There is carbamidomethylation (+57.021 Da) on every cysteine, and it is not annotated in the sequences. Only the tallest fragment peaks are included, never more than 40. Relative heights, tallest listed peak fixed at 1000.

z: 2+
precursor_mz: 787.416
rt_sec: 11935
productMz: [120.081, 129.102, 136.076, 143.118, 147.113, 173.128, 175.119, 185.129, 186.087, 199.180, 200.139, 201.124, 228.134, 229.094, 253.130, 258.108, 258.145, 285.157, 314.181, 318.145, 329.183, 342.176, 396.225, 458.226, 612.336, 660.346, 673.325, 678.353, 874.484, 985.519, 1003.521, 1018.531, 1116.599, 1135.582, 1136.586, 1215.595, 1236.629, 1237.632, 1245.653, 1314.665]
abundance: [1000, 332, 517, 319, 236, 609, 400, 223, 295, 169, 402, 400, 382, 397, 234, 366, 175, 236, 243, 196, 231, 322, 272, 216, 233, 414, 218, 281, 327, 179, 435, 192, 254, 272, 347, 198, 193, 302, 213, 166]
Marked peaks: 147.113: y(1), 660.346: y(5), 874.484: y(7), 1003.521: y(8), 1116.599: y(9), 1245.653: y(10), 201.124: b(2), 329.183: b(3), 458.226: b(4), 129.102: y(1)-H2O, 200.139: y(2)-H2O, 985.519: y(8)-H2O, 678.353: y(11)-H2O(2+), 173.128: a(2)
Peptide matches:
1. SIQELETLWQQAK (confident, 99%)
Elemental formula: C70H112N18O23 | Calculated monoisotopic mass: 1572.8148 Da | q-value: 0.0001 | Neutral mass: 1572.817 Da | Stretches of unproven order: S1-I2, T7-L8, W9-A12

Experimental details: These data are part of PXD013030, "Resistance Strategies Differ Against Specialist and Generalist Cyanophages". Sample details: organism: Synechococcus; treatment: cyanophage infection. Proteins were digested with trypsin. The fragmentation method was HCD, and the measurements were made on Q Exactive.